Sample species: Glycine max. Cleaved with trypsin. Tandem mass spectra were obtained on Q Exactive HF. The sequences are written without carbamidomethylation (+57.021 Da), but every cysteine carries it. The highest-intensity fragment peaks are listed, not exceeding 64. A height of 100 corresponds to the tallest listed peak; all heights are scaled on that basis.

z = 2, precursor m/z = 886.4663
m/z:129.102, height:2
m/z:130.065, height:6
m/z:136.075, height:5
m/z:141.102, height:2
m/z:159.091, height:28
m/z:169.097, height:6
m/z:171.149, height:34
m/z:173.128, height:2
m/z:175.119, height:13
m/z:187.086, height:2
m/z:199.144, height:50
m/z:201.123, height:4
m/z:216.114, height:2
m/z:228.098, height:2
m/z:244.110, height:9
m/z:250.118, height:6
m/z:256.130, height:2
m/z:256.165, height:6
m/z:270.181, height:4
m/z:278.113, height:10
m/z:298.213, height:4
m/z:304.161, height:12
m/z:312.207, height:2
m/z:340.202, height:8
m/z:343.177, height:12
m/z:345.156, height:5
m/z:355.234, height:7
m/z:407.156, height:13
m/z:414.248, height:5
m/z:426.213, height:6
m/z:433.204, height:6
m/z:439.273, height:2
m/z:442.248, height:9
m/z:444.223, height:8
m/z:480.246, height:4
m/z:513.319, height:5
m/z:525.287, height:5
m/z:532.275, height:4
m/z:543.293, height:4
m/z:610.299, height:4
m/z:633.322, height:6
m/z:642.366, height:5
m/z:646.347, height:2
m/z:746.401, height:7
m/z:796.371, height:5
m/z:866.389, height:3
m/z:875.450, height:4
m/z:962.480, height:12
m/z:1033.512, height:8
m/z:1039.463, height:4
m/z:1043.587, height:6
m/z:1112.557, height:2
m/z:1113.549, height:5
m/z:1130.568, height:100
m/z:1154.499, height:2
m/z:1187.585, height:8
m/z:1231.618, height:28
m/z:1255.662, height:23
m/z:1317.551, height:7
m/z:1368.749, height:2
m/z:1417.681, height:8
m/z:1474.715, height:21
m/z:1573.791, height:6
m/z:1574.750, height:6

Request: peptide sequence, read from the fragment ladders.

The precursor appears at m/z 886.4663 with charge 2+; its neutral mass is 1770.918 Da.

y ladder (C-terminus first), start = water + proton (19.018):
y1 175.119: +156.101 = R
y2 304.161: +129.042 = E
y3 433.204: +129.043 = E
y4 532.275: +99.071 = V
y5 633.322: +101.047 = T
y6 746.401: +113.079 = L/I
y7 875.450: +129.049 = E
y8 962.480: +87.030 = S
y9 1033.512: +71.032 = A
y10 1130.568: +97.056 = P
y11 1231.618: +101.050 = T
y13 1474.715: +243.097 = a gap (could be D + Q, or E + N, or G + W, in either order)
y14 1573.791: +99.076 = V
Difference between MH+ and the last y ion: 198.13 = a gap consistent with V + V

Here is the b series, read from the N-terminus and starting from a proton (1.007):
b2 199.144: +198.137 = a gap consistent with V + V
b3 298.213: +99.069 = V
b4 355.234: +57.021 = G
b6 642.366: +287.132 = a gap (could be M + R, or T + W, in either order)

Across the two ladders, b 355.234 to the complement of y 1231.618: 186.08 = W

Result: [198.137 Da]VGWTPASELTVEER, incomplete where a mass is shown. Each L may be isoleucine.

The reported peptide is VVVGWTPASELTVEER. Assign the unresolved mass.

198.137 = VV (calculated 198.137)
Whole peptide: calculated 1770.915 Da, measured 1770.918.

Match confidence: very strong, 99%
Labelled peaks: int PA-CO = 141.102, Imm-W = 159.091, int PA = 169.097, a2 = 171.149, int TV-CO = 173.128, y1 = 175.119, b2 = 199.144, int TV = 201.123, int GW-CO = 216.114, int GW = 244.110, int PAS = 256.130, int VVG = 256.165, b3 = 298.213, y2 = 304.161, int VGW = 343.177, int GWT = 345.156, b4 = 355.234, y3 = 433.204, int VVGW = 442.248, int VGWT = 444.223, y4 = 532.275, y5 = 633.322, b6 = 642.366, y6 = 746.401, y7 = 875.450, y8 = 962.480, y9 = 1033.512, y10-H2O = 1112.557, y10-NH3 = 1113.549, y10 = 1130.568, y11 = 1231.618, y13 = 1474.715, y14 = 1573.791